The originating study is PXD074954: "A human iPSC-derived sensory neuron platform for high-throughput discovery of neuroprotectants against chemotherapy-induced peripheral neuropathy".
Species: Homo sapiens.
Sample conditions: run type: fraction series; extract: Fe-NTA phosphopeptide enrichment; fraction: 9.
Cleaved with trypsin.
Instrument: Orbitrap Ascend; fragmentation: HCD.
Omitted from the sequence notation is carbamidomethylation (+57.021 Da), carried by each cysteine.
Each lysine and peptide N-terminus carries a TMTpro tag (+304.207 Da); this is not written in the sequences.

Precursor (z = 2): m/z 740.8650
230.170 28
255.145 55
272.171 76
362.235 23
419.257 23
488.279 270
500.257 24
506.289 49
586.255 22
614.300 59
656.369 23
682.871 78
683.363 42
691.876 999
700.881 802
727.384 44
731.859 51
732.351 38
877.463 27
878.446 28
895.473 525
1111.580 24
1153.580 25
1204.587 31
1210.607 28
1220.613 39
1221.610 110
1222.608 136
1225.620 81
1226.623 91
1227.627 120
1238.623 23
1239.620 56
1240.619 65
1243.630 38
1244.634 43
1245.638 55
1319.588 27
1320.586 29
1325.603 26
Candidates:
1. GGS(+79.97)PALNNNPR (99%)
Intensity explained: 53%
Bonds covered: 7 of 10
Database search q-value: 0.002
Protein's organism: Homo sapiens
Precursor neutral mass: 1479.715 Da
Termini: one end was not made by the enzyme
Residues whose order the peaks leave open: P4-A5, P10-R11
Ion assignments:
230.170 28 unassigned
255.145 55 y2-NH3
272.171 76 y2
362.235 23 b1
419.257 23 b2
488.279 270 b3-H3PO4
500.257 24 y4
506.289 49 unassigned
586.255 22 b3
614.300 59 y5
656.369 23 b5-H3PO4
682.871 78 unassigned
683.363 42 unassigned
691.876 999 p-H3PO4^2+
700.881 802 unassigned
727.384 44 y6
731.859 51 p-H2O^2+
732.351 38 p-NH3^2+
877.463 27 unassigned
878.446 28 y8-NH3
895.473 525 y8
1111.580 24 b9-H3PO4
1153.580 25 unassigned
1204.587 31 unassigned
1210.607 28 unassigned
1220.613 39 unassigned
1221.610 110 unassigned
1222.608 136 unassigned
1225.620 81 unassigned
1226.623 91 unassigned
1227.627 120 unassigned
1238.623 23 unassigned
1239.620 56 unassigned
1240.619 65 unassigned
1243.630 38 unassigned
1244.634 43 unassigned
1245.638 55 unassigned
1319.588 27 unassigned
1320.586 29 unassigned
1325.603 26 unassigned